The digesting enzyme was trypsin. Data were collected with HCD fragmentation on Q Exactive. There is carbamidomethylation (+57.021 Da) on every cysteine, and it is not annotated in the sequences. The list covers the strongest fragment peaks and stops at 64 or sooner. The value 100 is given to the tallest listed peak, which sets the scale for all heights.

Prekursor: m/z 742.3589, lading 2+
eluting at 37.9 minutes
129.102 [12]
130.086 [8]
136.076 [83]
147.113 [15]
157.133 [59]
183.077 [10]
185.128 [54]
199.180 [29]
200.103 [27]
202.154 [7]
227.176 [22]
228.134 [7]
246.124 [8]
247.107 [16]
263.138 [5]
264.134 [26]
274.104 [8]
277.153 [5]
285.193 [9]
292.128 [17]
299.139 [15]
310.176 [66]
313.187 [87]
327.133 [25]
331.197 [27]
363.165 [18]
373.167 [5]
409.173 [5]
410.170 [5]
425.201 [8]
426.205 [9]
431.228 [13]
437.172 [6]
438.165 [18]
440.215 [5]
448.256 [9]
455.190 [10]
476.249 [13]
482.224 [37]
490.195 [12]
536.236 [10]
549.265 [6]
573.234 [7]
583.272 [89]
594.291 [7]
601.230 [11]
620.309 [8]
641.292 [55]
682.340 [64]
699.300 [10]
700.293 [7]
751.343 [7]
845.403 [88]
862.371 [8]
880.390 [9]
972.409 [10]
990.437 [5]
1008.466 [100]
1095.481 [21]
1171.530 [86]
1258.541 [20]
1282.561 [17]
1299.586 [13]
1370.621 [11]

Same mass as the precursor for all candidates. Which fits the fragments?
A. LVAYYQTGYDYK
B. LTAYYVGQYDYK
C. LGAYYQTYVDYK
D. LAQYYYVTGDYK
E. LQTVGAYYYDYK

Final answer: D, LAQYYYVTGDYK.

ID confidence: 0.99
Fragment ions: y1 at 147.11; y2 at 310.18; y3 at 425.20; y4 at 482.22; y5 at 583.27; y6 at 682.34; y7 at 845.40; y8 at 1008.47; y9 at 1171.53; y10 at 1299.59; y11 at 1370.62; b2 at 185.13; b3 at 313.19; b4 at 476.25; y1-H2O at 129.10; y1-NH3 at 130.09; y10-NH3 at 1282.56; y10-H2O++ at 641.29; a2 at 157.13; a3 at 285.19; a4 at 448.26; int(AQ) at 200.10; int(YV) at 263.14; int(QY-CO) at 264.13; int(TGD) at 274.10; int(QY) at 292.13; int(YY-CO) at 299.14; int(YY) at 327.13; int(AQY) at 363.17; int(YYV) at 426.21; int(QYY) at 455.19; int(YYY) at 490.20; imm(Y) at 136.08